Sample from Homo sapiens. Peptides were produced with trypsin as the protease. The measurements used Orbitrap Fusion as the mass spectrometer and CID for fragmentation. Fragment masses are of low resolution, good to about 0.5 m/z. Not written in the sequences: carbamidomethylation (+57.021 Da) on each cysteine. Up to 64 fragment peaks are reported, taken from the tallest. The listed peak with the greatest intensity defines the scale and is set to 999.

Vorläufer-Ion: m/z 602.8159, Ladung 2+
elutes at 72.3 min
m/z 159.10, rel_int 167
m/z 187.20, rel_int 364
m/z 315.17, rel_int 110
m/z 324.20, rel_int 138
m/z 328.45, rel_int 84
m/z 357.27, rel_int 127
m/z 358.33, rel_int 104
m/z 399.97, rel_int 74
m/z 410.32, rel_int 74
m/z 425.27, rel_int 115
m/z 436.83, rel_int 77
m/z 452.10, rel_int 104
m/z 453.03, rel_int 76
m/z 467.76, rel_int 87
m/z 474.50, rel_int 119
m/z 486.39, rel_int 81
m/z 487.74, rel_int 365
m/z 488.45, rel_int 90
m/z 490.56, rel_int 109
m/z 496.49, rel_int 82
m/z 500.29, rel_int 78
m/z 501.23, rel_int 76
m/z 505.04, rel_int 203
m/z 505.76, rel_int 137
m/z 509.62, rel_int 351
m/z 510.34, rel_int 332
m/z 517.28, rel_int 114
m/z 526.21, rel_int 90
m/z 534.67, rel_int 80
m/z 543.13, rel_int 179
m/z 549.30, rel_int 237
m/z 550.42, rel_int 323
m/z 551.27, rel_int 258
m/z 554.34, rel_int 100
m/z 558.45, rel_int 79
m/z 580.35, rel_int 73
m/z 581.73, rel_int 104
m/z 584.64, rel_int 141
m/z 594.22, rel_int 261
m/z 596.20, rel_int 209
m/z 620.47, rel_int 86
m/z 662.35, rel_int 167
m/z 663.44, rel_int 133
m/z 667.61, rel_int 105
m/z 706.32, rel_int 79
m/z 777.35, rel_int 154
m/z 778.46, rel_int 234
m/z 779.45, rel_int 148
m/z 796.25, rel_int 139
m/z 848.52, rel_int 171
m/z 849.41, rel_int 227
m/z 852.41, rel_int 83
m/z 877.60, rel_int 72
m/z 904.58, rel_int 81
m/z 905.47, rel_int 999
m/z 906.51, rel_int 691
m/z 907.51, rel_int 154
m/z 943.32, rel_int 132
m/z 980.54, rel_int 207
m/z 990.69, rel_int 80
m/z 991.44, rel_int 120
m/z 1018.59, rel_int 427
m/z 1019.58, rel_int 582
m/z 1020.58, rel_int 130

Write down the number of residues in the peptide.
The peptide has 12 residues.

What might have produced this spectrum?
SVLGADLPSSMK
Conf.: confident

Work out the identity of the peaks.
452.10 = y4+, 549.30 = y5+, 662.35 = y6+, 777.35 = y7+, 848.52 = y8+, 905.47 = y9+, 1018.59 = y10+, 509.62 = y10++, 187.20 = b2+, 357.27 = b4+, 543.13 = b6+, 550.42 = y11-H2O++, 410.32 = b5-H2O+, 159.10 = a2+, 906.51 = y9+ M+1

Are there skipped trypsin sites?
No missed cleavages.